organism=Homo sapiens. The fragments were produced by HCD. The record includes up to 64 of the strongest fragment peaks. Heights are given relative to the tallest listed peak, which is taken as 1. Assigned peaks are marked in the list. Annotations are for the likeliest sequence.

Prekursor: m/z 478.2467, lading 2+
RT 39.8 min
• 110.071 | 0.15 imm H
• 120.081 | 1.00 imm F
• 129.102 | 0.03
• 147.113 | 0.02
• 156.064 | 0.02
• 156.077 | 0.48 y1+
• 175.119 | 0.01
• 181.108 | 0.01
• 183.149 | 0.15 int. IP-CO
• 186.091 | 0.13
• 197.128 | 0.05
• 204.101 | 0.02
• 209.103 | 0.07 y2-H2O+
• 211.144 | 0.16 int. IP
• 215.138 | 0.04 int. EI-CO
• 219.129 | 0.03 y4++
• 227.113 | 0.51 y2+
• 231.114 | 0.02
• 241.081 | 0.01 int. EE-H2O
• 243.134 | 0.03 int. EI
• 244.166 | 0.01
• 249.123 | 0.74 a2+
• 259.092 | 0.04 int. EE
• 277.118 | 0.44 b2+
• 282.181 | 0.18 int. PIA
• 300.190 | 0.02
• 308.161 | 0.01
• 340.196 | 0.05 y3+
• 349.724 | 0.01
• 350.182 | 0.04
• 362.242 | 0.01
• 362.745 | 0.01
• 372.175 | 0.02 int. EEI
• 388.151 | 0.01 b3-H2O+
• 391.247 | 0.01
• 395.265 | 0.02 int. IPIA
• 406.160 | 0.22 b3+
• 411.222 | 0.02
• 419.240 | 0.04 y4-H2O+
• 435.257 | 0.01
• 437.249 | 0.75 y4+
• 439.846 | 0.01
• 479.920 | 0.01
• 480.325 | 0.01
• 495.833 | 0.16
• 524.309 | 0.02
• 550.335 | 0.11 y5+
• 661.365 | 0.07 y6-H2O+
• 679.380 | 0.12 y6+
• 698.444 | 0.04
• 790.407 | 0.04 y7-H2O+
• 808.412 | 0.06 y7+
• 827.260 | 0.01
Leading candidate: FEEIPIAH, confident, 99%
Formula: C45H66N10O13 | From protein: Small ribosomal subunit protein uS11m (MRPS11, P82912) | Precursor neutral mass: 954.479 Da | Order not shown by the fragments: none